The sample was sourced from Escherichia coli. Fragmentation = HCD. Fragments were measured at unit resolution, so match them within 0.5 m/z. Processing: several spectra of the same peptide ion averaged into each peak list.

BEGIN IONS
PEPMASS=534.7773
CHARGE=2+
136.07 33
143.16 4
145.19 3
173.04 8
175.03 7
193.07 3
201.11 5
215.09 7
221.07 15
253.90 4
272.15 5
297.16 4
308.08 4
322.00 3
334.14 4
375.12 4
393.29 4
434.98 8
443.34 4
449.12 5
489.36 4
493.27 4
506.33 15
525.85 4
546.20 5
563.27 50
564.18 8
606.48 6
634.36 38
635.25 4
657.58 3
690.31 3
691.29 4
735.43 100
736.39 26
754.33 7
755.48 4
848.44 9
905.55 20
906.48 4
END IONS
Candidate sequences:
1. YGITAGPAYR - 99%
Calculated monoisotopic mass: 1067.5400 Da | Intensity explained: 68% | Bonds covered: 6 of 9 | Protein match: Outer membrane protein X (ompX, P0A917) | Position in protein: 86-95 | Organism: Escherichia coli
Identified fragments: 175.03: y1; 563.27: y5; 634.36: y6; 735.43: y7; 848.44: y8; 905.55: y9; 221.07: b2; 334.14: b3; 193.07: a2; 506.33: y4 or b5; 525.85: precursor-H2O²⁺; 564.18: y5 iso1; 635.25: y6 iso1; 736.39: y7 iso1; 906.48: y9 iso1